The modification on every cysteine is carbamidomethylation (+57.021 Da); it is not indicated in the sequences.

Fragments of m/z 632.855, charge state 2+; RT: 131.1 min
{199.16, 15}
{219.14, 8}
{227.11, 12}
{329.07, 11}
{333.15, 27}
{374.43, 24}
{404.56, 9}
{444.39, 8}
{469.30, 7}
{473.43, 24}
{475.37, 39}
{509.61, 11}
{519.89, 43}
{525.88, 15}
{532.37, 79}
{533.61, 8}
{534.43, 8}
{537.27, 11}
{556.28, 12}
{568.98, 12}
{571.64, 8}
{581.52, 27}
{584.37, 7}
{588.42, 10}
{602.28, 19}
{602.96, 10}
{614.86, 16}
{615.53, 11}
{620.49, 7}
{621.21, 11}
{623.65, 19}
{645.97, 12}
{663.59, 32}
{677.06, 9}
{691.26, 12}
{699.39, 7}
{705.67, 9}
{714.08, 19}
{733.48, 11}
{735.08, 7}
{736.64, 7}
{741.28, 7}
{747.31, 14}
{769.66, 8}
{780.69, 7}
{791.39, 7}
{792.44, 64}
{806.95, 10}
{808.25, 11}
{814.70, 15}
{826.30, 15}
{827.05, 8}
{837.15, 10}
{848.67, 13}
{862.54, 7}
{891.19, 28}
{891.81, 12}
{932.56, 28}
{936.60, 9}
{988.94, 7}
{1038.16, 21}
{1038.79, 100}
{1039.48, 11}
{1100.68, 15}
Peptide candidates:
* LIFVEMGAASVK: 99%
PTMs: none | Chemical formula: C58H97N13O16S | Calculated mass: 1263.6897 Da | Matched intensity: 51% | Backbone bonds with an ion: 8 of 11 | Order taken from the database: S10-K12
Peak assignments:
199.16 → a2
227.11 → b2
333.15 → y3
374.43 → b3
404.56 → y4
473.43 → b4
475.37 → y5
519.89 → y10 2+
532.37 → y6
584.37 → b5-H2O
602.28 → b5
663.59 → y7
733.48 → b6
792.44 → y8
932.56 → b9
1038.79 → y10
1100.68 → b11-H2O

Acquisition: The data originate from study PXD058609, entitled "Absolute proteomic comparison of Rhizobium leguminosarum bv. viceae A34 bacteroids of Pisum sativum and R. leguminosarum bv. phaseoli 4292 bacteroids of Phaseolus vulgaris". Conditions of this sample: material: root nodule bacteroids. Protease for the digest: trypsin. The measurements used LTQ Orbitrap as the mass spectrometer and CID for fragmentation. Fragment tolerance: 0.5 m/z.